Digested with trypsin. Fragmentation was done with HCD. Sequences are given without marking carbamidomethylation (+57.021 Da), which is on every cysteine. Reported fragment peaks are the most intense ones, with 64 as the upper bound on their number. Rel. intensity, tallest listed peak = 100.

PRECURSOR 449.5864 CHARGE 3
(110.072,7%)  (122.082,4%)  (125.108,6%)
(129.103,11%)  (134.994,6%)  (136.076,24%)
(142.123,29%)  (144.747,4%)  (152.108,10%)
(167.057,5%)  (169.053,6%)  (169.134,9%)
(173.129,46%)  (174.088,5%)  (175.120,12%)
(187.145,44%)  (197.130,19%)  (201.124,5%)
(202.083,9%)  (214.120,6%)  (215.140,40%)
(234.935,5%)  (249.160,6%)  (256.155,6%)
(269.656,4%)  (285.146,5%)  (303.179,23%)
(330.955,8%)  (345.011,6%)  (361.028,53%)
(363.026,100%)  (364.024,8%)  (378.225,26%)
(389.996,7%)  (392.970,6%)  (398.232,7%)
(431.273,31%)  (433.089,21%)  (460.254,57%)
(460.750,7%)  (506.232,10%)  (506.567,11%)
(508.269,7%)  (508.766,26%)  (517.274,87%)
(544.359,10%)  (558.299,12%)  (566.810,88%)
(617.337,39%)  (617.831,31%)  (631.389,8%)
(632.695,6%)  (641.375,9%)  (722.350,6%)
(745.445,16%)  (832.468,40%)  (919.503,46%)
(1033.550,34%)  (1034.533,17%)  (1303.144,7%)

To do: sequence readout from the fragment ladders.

The precursor's neutral mass is 1345.737 Da, given m/z 449.5864 and charge 3+.

Take water plus a proton (19.018) as the start and read the y series from the C-terminus:
y1 175.120: +156.102 = R
y2 303.179: +128.059 = Q
y3 431.273: +128.094 = K
y4 544.359: +113.086 = L/I
y5 631.389: +87.030 = S
y6 745.445: +114.056 = N
y7 832.468: +87.023 = S
y8 919.503: +87.035 = S
y9 1033.550: +114.047 = N
The last y ion falls 313.19 short of MH+, which corresponds to a stretch of undetermined residues

Reading, N- to C-terminus: [313.19]NSSNSLKQR (unresolved stretches are given as masses). Each L may be isoleucine.

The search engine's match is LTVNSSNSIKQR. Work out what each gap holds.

- LTV: calculated 313.200, observed 313.19
The whole peptide comes to 1345.731 Da, against 1345.737 measured.

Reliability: 99%
Fragment ions:
173.129 → TV-CO internal
174.088 → NS-CO internal
175.120 → y1
187.145 → a2
197.130 → b2-H2O
201.124 → TV internal
202.083 → NS internal
214.120 → VN internal
215.140 → b2
303.179 → y2
431.273 → y3
460.254 → y8++
508.269 → y9-H2O++
508.766 → y9-NH3++
517.274 → y9++
544.359 → y4
558.299 → y10-NH3++
566.810 → y10++
617.337 → y11++
631.389 → y5
745.445 → y6
832.468 → y7
919.503 → y8
1033.550 → y9